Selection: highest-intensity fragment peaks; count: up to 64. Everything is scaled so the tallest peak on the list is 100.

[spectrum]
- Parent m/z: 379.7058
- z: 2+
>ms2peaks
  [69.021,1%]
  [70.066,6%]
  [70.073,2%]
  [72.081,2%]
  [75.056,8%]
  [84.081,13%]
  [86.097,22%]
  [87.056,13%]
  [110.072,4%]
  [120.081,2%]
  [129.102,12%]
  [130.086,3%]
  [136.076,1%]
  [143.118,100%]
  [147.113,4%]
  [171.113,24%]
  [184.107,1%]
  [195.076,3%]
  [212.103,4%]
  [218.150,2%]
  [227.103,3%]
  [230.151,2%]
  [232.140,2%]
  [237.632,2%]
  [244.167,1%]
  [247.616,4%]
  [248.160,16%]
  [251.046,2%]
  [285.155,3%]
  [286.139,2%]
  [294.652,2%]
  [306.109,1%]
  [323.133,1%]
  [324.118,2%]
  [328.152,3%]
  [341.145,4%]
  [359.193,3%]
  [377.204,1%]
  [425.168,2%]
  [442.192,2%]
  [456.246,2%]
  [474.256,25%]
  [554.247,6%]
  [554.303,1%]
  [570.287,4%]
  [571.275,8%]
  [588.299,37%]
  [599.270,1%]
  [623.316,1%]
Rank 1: GINPETK 0.98
Formula: C32H55N9O12
Calculated mass: 757.3970 Da
Precursor mass error: +0.0 ppm
Intensity explained: 87%
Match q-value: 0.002
Ions assigned:
y1 147.113
y2 248.160
y3 377.204
y4 474.256
y4(2+) 237.632
y5 588.299
y5(2+) 294.652
b2 171.113
b3 285.155
y1-H2O 129.102
y1-NH3 130.086
y2-H2O 230.151
y3-H2O 359.193
y4-H2O 456.246
y5-H2O 570.287
y5-NH3 571.275
y5-NH3(2+) 286.139
a2 143.118
int(NP-CO) 184.107
int(NP) 212.103
int(PE) 227.103
int(NPE-H2O) 323.133
int(PET) 328.152
int(NPE) 341.145
int(NPET) 442.192
imm. P 70.066
imm. K-NH3 84.081
imm. L/I 86.097
imm. N 87.056

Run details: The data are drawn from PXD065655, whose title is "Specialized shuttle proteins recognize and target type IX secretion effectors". The material is from Flavobacterium johnsoniae. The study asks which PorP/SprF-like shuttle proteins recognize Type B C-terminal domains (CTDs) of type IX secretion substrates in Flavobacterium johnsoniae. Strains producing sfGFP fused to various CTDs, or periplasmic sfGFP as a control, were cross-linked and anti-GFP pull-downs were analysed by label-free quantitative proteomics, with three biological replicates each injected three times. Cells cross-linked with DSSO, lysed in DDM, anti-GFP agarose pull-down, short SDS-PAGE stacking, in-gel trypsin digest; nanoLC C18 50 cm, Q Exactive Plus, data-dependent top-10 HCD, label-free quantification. Experimental condition: strain: CJ1827 (streptomycin-resistant derivative of ATCC 17061); material: cell lysate; medium: Casitone Yeast Extract (CYE); extract: anti-GFP co-immunoprecipitation after DSSO cross-linking. Digestion: trypsin. Instrument used: Q Exactive Plus. Charge deconvolution was applied to those fragments whose charge was readable.